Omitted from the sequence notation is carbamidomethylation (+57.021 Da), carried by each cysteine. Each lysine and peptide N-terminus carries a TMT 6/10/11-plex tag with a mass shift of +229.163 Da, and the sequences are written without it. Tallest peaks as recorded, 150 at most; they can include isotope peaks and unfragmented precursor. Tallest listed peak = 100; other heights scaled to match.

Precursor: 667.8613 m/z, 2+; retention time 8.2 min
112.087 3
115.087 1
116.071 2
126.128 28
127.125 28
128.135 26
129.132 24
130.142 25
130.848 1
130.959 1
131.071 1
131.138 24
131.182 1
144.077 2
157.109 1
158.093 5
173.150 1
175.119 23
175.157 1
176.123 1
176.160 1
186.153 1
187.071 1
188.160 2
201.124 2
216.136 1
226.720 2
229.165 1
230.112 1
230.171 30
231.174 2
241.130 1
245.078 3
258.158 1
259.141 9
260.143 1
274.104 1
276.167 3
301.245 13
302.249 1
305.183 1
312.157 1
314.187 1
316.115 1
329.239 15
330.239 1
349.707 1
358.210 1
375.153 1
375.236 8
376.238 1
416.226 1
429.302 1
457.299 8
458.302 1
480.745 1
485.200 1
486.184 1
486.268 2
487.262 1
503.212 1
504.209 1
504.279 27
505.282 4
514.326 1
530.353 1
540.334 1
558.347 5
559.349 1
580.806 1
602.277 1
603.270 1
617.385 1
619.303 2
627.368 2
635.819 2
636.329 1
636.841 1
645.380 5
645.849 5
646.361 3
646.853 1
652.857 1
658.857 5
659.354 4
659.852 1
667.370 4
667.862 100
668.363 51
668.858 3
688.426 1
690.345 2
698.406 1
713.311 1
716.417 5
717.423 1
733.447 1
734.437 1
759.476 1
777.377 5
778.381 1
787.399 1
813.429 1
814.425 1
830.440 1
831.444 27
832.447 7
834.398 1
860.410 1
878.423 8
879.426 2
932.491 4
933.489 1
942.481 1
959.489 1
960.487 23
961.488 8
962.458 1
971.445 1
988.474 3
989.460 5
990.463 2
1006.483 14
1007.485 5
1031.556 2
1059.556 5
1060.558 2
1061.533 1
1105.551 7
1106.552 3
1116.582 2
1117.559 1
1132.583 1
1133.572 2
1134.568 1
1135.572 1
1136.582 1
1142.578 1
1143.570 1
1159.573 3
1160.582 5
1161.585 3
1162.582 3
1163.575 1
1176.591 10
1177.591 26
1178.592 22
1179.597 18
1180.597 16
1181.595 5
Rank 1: VQTSADEVTR
Probability: 90%
Theoretical neutral mass: 1333.7040 Da; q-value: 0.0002; Stretches of unproven order: none
Assigned peaks: p 2+ (667.862), p 2+ 13C (668.363), intact tag (230.171), reporter (126.128), reporter (127.125), y4 (504.279), b6 (831.444), reporter (128.135), reporter (130.142), reporter (131.138), reporter (129.132), y1 (175.119), b7 (960.487), b1 (329.239), y9 (1006.483), a1 (301.245), y2-NH3 (259.141), y3 (375.236), b2 (457.299), b7 13C (961.488), y8 (878.423), b6 13C (832.447), b8 (1059.556), b4 (645.380), y9-NH3 (989.460), p-H2O 2+ (658.857), y1-NH3 (158.093), b3 (558.347), b5 (716.417), y7 (777.377), y9 13C (1007.485), y4 13C (505.282), p-H2O 2+ 13C (659.354), a7 (932.491), y9-H2O (988.474), y2 (276.167), imm. R-NH3 (112.087), p 2+ 13C2 (668.858), internal DE (245.078), y8 13C (879.426), b8 13C (1060.558), y4-H2O (486.268), y5 (619.303), y6 (690.345), internal VT (201.124), intact tag 13C (231.174), y9-NH3 13C (990.463), a8 (1031.556), b4-H2O (627.368), y7 13C (778.381), y5-NH3 (602.277), a3 (530.353), a2 (429.302), b1 13C (330.239), y3-NH3 (358.210), a7 13C (933.489), internal ADE (316.115), b2 13C (458.302), internal SAD (274.104), p-H2O 2+ 13C2 (659.852), a1 13C (302.249), y1 13C (176.123), a5 (688.426), b5 13C (717.423), y3 13C (376.238), y2-H2O (258.158), internal AD (187.071), b6-NH3 (814.425), y8-H2O (860.410), a4 (617.385), y5-NH3 13C (603.270), b5-H2O (698.406), internal TSAD (375.153), internal QT (230.112), y2-NH3 13C (260.143), b3-H2O (540.334), b6-H2O (813.429), b7-H2O (942.481), y1-H2O (157.109), b3 13C (559.349)

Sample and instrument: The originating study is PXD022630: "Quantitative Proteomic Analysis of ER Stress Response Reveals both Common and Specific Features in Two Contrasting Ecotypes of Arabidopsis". Material from Arabidopsis thaliana was analysed. Sample conditions: material: whole seedlings. Proteolysis was carried out with trypsin. MS2 spectra: HCD, acquired on Q Exactive.